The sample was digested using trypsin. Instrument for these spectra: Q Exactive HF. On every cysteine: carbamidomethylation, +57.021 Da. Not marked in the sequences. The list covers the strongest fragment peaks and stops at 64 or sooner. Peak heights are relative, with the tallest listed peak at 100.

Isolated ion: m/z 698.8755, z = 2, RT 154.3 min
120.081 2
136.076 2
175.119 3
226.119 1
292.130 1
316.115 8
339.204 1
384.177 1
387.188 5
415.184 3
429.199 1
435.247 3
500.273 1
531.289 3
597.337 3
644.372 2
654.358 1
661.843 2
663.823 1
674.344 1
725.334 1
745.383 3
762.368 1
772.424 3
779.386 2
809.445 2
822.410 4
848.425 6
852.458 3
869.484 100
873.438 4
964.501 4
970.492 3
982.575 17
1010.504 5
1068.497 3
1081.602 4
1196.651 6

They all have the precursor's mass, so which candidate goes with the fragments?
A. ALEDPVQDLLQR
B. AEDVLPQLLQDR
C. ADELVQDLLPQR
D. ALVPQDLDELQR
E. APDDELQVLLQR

Chosen: B (AEDVLPQLLQDR). Ion types: b and y; matched: 4 for A, 10 for B, 5 for C, 2 for D and 1 for E.

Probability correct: 0.99
Peak labels:
mz,ion
175.119,y(1)
531.289,y(4)
644.372,y(5)
772.424,y(6)
869.484,y(7)
435.247,y(7)^2+
982.575,y(8)
1196.651,y(10)
316.115,b(3)
415.184,b(4)
852.458,y(7)-NH3
654.358,y(11)-H2O^2+
387.188,a(4)
226.119,int PQ
339.204,int LPQ